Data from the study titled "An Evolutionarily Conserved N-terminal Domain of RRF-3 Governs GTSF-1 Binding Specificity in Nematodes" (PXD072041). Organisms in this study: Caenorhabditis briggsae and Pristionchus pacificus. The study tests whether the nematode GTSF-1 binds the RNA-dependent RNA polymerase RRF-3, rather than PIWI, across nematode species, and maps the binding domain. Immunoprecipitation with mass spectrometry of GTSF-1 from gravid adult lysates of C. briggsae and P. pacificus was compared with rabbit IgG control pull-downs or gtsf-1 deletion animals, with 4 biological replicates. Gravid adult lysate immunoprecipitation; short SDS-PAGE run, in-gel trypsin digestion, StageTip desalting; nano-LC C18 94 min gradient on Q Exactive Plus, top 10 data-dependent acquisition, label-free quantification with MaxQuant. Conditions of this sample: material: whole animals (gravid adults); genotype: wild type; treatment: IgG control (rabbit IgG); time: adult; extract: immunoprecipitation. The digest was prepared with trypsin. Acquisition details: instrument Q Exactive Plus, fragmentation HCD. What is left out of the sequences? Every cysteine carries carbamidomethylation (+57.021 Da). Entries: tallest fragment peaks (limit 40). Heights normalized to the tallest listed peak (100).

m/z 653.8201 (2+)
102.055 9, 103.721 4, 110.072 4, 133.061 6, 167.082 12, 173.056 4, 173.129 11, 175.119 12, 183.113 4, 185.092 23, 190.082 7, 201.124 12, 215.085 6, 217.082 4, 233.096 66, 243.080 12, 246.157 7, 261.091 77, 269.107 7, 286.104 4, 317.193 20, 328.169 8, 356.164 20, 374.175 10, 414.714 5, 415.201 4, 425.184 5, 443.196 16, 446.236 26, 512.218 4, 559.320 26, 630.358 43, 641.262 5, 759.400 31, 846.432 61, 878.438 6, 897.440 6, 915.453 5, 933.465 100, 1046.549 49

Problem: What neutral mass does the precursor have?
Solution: 1305.626 Da, from (m/z − 1.00728) × 2.

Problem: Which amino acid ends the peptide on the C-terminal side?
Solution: Arginine [R].

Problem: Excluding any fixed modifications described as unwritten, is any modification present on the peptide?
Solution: The answer is no.

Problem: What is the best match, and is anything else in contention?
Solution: EMLSSEALEAAR (99%)

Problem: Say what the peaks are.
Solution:
ion	m/z
y1+	175.12
y2+	246.16
y3+	317.19
y4+	446.24
y5+	559.32
y6+	630.36
y7+	759.40
y8+	846.43
y9+	933.47
y10+	1046.55
b2+	261.09
b3+	374.18
y8-H2O++	414.71
y9-H2O+	915.45
b2-H2O+	243.08
b3-H2O+	356.16
b4-H2O+	443.20
a1+	102.06
a2+	233.10
internal-LS-CO	173.13
internal-LS-H2O	183.11
internal-LS	201.12
internal-SE	217.08

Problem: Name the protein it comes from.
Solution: Large ribosomal subunit protein uL16 (WBGene00275354, A0A2A6BG98, Pristionchus pacificus), residues 58 to 69; the same sequence is also encoded elsewhere (other genes: 1).

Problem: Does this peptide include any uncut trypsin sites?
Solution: Missed cleavages: none.

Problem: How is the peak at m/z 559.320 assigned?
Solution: At m/z 559.320 the ion is y5+, which denotes the last 5 residues (LEAAR), charge 1+.

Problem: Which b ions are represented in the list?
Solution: b2 and b3.